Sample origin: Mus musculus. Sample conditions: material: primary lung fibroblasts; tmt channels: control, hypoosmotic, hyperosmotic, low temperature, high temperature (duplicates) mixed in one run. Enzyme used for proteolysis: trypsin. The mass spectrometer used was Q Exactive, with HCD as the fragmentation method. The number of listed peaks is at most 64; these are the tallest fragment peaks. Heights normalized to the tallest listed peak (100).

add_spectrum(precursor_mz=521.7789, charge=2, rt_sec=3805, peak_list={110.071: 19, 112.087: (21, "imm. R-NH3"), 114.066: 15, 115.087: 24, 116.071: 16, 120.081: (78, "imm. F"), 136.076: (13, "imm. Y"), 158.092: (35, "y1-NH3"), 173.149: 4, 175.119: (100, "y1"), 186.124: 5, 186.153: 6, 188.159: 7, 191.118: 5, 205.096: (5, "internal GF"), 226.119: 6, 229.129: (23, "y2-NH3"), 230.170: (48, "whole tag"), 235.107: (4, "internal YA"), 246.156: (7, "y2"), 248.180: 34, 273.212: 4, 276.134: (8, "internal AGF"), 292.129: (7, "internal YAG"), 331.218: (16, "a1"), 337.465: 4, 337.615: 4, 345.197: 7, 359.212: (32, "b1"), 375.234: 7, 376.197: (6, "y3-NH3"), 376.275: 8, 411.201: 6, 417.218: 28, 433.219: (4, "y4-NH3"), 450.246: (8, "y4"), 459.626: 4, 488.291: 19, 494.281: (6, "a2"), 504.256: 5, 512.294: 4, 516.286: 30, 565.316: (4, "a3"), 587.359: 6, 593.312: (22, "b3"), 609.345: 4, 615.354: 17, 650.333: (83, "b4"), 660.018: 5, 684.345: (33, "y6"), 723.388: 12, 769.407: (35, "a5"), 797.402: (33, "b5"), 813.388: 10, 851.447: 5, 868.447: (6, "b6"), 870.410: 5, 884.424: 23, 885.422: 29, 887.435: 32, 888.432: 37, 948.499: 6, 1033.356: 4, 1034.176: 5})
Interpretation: (+229.16)-EYAGFAR [95%]
Elemental formula: C45[13C]4H72N11[15N]O13
Theoretical neutral mass: 1041.5446 Da
Precursor mass error: -1.3 ppm
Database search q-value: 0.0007
Protein match: A-kinase anchoring protein 17A (Akap17a, A0AAA9WW07)
Position in protein: 279-285
Protein's organism: Mus musculus
Neutral mass: 1041.543 Da